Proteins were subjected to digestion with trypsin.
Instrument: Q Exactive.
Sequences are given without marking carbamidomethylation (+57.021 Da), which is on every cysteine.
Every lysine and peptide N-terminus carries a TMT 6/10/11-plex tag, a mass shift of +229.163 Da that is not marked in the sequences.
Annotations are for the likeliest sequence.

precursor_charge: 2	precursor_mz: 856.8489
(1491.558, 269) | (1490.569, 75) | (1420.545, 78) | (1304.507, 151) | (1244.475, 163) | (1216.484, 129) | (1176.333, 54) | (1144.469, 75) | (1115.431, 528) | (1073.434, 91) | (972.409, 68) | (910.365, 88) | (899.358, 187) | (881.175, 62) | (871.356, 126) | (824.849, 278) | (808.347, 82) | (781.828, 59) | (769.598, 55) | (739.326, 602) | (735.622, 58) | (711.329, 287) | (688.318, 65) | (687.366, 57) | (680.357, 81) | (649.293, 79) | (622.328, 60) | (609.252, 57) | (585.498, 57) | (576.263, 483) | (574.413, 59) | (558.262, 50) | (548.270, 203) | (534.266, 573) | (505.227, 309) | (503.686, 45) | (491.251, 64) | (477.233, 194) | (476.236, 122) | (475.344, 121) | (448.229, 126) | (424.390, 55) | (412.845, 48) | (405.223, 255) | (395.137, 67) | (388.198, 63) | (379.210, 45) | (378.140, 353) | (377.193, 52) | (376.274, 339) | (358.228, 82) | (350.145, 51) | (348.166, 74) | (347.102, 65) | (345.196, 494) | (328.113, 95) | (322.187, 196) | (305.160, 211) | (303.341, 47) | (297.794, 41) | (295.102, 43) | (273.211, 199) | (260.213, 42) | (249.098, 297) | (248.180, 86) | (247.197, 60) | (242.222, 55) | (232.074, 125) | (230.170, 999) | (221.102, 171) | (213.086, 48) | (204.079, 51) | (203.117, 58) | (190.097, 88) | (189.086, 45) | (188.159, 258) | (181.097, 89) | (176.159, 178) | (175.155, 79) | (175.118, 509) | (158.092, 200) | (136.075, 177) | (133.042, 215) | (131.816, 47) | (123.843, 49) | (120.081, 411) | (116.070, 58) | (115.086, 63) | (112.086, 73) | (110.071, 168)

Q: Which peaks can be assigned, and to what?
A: y(1) 175.118, y(2) 322.187, b(1) 345.196, b(2) 505.227, b(3) 576.263, b(4) 739.326, b(5) 899.358, b(7) 1115.431, b(8) 1244.475, y(1)-17 158.092, y(2)-17 305.160, y(3)-64 405.223, y(4)-64 534.266, y(5)-64 649.293, y(7)-64 910.365, y(8)-64 1073.434, y(9)-64 1144.469, y(10)-64 1304.507, a(2) 477.233, a(3) 548.270, a(4) 711.329, a(5) 871.356, a(8) 1216.484, parent-64^2 824.849, int CAY 395.137, immonium R-17 112.086, immonium F 120.081, immonium C(cam) 133.042, immonium Y 136.075, whole tag 230.170

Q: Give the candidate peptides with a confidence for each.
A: DCAYCTDEM(ox)FR
Conf.: very strong, 99%